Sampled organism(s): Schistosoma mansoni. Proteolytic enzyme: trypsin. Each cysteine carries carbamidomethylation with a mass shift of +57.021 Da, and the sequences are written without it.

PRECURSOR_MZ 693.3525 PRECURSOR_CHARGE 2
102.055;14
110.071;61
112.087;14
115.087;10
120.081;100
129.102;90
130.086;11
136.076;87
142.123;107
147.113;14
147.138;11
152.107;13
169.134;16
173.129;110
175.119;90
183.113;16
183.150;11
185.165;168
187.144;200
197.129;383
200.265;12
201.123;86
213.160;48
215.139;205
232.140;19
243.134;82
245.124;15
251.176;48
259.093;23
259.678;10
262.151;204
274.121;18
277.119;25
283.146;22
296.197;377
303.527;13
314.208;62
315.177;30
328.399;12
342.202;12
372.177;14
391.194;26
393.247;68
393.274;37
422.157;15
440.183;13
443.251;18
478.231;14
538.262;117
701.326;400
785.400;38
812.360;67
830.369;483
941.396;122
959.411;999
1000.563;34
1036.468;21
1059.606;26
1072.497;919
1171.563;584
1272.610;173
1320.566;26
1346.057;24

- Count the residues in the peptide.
  Residue count: 11.

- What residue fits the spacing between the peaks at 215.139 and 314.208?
  Subtraction gives 99.069, which matches the residue mass of valine (V) (99.068).

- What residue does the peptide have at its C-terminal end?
  Arginine, R.

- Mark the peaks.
  m/z 175.119: y1
m/z 262.151: y2
m/z 391.194: y3
m/z 538.262: y4
m/z 701.326: y5
m/z 830.369: y6
m/z 959.411: y7
m/z 1072.497: y8
m/z 1171.563: y9
m/z 1272.610: y10
m/z 215.139: b2
m/z 314.208: b3
m/z 245.124: y2-NH3
m/z 812.360: y6-H2O
m/z 941.396: y7-H2O
m/z 197.129: b2-H2O
m/z 296.197: b3-H2O
m/z 187.144: a2
m/z 173.129: internal-TV-CO
m/z 183.113: internal-TV-H2O
m/z 185.165: internal-VI-CO
m/z 201.123: internal-TV
m/z 213.160: internal-VI
m/z 243.134: internal-IE
m/z 259.093: internal-EE
m/z 277.119: internal-FE
m/z 342.202: internal-VIE
m/z 372.177: internal-IEE
m/z 422.157: internal-EEY
m/z 440.183: internal-EYF
m/z 443.251: internal-TVIE
m/z 102.055: immonium E
m/z 112.087: immonium R-NH3
m/z 120.081: immonium F
m/z 136.076: immonium Y

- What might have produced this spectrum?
  1. ITVIEEYFESR | confident, 99%

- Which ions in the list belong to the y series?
  y1, y2, y3, y4, y5, y6, y7, y8, y9 and y10.